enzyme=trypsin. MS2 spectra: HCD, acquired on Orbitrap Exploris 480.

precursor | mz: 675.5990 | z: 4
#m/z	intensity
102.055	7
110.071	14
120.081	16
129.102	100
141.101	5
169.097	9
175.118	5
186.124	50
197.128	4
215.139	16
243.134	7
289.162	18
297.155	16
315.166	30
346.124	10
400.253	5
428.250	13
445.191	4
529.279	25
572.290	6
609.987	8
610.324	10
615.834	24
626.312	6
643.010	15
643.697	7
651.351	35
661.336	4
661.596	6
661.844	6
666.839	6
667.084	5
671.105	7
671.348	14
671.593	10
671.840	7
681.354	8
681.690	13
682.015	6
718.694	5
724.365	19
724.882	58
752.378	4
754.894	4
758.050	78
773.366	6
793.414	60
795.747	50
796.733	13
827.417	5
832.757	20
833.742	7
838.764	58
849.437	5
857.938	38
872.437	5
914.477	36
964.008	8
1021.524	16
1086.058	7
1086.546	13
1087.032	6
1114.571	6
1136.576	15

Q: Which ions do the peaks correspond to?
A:
- 175.118: y1
- 289.162: y2
- 615.834: y10^2+
- 651.351: y11^2+
- 724.882: y12^2+
- 793.414: y13^2+
- 529.279: y13^3+
- 857.938: y14^2+
- 572.290: y14^3+
- 914.477: y15^2+
- 609.987: y15^3+
- 964.008: y16^2+
- 643.010: y16^3+
- 1021.524: y17^2+
- 681.354: y17^3+
- 1086.058: y18^2+
- 724.365: y18^3+
- 1136.576: y19^2+
- 758.050: y19^3+
- 795.747: y20^3+
- 838.764: y21^3+
- 186.124: b2
- 315.166: b3
- 428.250: b4
- 773.366: b7
- 872.437: b8
- 1114.571: b10
- 626.312: b11^2+
- 169.097: b2-17
- 297.155: b3-18
- 400.253: a4
- 671.105: prec-18^4+
- 671.348: prec-17^4+
- 197.128: int(PV)
- 215.139: int(IT)
- 243.134: int(EI)
- 346.124: int(TED)
- 445.191: int(TEDV)
- 102.055: Imm-E
- 110.071: Imm-H
- 120.081: Imm-F
- 610.324: y15^3+ isotope
- 671.593: prec-17^4+ isotope
- 671.840: prec-17^4+ 2nd isotope
- 681.690: y17^3+ isotope

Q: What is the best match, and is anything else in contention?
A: GKEITEDVLEHFAPVIFREAENR
Confidence: secure, 99%
Next best: nothing close

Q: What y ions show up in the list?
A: y1, y2, y10, y11, y12, y13, y14, y15, y16, y17, y18, y19, y20 and y21.

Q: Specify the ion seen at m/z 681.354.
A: That's y17^3+ at m/z 681.354, in other words the last 17 residues (DVLEHFAPVIFREAENR), charge 3+.

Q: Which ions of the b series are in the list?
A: b2, b3, b4, b7, b8, b10 and b11.

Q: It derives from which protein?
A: Ornithine carbamoyltransferase (arcB, B2UML6), residues 266 to 288.